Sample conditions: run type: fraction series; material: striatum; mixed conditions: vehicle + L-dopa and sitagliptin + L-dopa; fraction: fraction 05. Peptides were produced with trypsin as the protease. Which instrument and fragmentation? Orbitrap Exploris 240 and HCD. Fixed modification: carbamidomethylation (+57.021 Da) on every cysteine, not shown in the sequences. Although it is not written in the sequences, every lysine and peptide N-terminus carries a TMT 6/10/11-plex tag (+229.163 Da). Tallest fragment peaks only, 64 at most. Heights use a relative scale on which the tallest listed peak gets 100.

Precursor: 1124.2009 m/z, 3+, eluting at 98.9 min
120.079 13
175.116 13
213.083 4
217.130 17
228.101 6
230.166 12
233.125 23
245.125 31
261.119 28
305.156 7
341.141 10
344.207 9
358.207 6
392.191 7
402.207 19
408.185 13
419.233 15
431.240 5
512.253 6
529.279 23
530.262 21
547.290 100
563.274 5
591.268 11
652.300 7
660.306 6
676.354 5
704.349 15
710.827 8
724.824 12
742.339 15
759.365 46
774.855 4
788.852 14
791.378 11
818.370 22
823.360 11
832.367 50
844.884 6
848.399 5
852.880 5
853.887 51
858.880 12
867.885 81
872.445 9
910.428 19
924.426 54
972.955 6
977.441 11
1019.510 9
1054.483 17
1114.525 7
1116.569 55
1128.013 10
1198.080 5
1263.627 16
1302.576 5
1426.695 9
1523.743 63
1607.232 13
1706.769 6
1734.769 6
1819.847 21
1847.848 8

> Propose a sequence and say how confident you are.
* NSCISGERGEEQSAIPYFPFIPDQPFR [99%]

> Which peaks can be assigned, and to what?
120.079 is imm F; 175.116 is y1; 213.083 is int(PD); 217.130 is int(FP-CO); 230.166 is tag ion; 233.125 is int(PY-CO); 245.125 is int(FP); 261.119 is int(PY); 305.156 is y2-NH3; 341.141 is int(PDQ); 344.207 is b1; 358.207 is int(PFI); 392.191 is int(FPF); 402.207 is y3-NH3; 408.185 is int(PYF); 419.233 is y3; 431.240 is b2; 529.279 is y4-H2O; 530.262 is y4-NH3; 547.290 is y4; 563.274 is a3; 591.268 is b3; 652.300 is int(PYFPF); 660.306 is b10++; 676.354 is a4; 704.349 is b4; 724.824 is b11++; 742.339 is y6-NH3; 759.365 is y6; 788.852 is b12++; 791.378 is b5; 823.360 is b13-H2O++; 832.367 is b13++; 848.399 is b6; 858.880 is b14-H2O++; 867.885 is b14++; 872.445 is y7; 924.426 is b15++; 972.955 is b16++; 977.441 is b7; 1019.510 is y8; 1054.483 is b17++; 1116.569 is y9; 1128.013 is b18++; 1263.627 is y10; 1302.576 is b10-NH3; 1426.695 is y11; 1523.743 is y12; 1706.769 is a14; 1734.769 is b14; 1819.847 is a15; 1847.848 is b15

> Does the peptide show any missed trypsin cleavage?
1 in total, after R8.

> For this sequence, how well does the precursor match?
With a calculated m/z of 1124.2170, the error comes to -14.3 ppm.

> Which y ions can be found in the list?
y1, y3, y4, y6, y7, y8, y9, y10, y11 and y12.